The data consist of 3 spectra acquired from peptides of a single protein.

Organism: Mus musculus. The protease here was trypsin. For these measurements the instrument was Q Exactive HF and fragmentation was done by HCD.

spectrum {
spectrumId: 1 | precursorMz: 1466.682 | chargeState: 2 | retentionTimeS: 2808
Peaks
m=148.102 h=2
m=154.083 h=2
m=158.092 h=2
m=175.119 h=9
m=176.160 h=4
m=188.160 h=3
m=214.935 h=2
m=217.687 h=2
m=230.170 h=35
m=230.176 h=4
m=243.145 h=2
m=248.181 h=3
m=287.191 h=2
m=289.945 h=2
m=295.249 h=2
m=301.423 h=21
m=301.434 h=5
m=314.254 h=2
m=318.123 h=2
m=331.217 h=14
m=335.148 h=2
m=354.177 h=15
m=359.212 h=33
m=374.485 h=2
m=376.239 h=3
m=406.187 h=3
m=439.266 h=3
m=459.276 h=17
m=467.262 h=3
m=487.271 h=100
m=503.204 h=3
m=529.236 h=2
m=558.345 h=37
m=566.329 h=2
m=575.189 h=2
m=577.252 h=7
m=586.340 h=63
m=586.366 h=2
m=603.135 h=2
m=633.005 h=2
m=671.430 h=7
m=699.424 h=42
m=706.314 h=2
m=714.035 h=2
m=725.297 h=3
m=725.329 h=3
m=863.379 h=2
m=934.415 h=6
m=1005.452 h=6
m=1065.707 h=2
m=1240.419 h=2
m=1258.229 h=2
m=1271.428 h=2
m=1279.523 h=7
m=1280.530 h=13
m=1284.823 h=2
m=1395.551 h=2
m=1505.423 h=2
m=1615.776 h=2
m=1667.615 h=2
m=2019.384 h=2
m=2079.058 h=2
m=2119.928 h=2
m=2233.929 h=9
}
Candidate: (+229.16)-EQVLPAGQIVNC(+57.02)DC(+57.02)NAAGTQGNAC(+57.02)R, good
Peak labels:
y1-NH3	158.092
y1	175.119
whole tag	230.170
y2-NH3	318.123
a1	331.217
y2	335.148
internal-PAGQ	354.177
b1	359.212
y3	406.187
a2	459.276
internal-PAGQI	467.262
b2	487.271
y4-NH3	503.204
a3	558.345
internal-PAGQIV	566.329
y5	577.252
b3	586.340
a4	671.430
b4	699.424
y8	863.379
y9	934.415
y10	1005.452
y12	1279.523

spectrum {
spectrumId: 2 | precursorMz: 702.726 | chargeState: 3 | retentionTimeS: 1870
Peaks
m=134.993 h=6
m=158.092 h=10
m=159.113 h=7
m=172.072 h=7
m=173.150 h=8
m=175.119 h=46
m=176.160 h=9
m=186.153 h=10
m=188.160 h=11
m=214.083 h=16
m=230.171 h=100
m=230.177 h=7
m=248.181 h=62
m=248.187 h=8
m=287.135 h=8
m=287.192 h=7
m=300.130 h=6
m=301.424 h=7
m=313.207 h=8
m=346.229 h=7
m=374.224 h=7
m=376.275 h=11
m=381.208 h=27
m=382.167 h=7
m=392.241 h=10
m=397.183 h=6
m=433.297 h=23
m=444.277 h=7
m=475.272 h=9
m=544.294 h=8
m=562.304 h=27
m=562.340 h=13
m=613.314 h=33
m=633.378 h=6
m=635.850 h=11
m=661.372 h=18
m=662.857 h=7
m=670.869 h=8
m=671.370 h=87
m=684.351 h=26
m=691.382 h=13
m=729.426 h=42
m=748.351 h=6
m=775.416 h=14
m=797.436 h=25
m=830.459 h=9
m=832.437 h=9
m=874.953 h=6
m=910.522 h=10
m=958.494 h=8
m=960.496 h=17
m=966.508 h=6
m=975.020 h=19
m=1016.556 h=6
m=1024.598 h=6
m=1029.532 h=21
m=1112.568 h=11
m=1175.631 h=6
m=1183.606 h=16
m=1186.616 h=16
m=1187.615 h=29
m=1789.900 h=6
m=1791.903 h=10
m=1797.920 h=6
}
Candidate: (+229.16)-GSTSVNGQISVREEGK(+229.16), firm
Peak labels:
whole tag	230.171
b1	287.192
a2	346.229
b2	374.224
y1	376.275
y2	433.297
b3	475.272
b4-H2O	544.294
b4	562.304
y3	562.340
a5	633.378
b5	661.372
y4	691.382
b6	775.416
y5-NH3	830.459
b7	832.437
b8	960.496
y7-NH3	1016.556
Looks chimeric with: (+229.16)-M(+15.99)ANDAILQER (2+, m/z 703.37): y1 175.119, y6 729.426, b5 748.351, y8 958.494, y9 1029.532

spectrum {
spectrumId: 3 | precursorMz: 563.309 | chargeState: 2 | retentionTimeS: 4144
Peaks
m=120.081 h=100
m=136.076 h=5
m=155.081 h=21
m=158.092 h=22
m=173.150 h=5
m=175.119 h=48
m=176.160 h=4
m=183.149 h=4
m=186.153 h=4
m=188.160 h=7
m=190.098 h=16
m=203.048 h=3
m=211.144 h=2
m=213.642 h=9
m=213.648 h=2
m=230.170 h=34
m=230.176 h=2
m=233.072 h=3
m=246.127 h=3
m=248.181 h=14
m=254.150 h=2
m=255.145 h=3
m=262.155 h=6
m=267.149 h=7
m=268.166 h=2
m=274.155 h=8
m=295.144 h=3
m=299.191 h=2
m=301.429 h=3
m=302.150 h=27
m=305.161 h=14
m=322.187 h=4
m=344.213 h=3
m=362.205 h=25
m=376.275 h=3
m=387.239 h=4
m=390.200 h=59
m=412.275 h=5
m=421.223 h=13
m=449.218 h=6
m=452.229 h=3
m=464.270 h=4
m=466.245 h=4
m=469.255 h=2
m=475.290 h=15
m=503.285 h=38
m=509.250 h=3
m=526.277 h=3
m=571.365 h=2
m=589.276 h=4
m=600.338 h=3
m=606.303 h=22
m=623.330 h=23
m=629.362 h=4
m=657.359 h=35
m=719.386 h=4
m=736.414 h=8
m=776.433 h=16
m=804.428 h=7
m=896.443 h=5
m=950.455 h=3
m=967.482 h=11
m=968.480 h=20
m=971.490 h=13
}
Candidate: (+229.16)-C(+57.02)LPGFFR, firm
Peak labels:
immonium F	120.081
internal-PG	155.081
y1-NH3	158.092
y1	175.119
internal-LP-CO	183.149
internal-LP	211.144
whole tag	230.170
internal-FF-CO	267.149
internal-LPG	268.166
internal-FF	295.144
internal-PGF	302.150
y2-NH3	305.161
y2	322.187
a1	362.205
b1	390.200
internal-PGFF	449.218
y3-NH3	452.229
y3	469.255
a2	475.290
b2	503.285
y4-NH3	509.250
y4	526.277
b3	600.338
y5-NH3	606.303
y5	623.330
a4	629.362
b4	657.359
y6-NH3	719.386
y6	736.414
a5	776.433
b5	804.428

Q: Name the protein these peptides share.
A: Laminin subunit alpha-5 (Lama5, Q61001).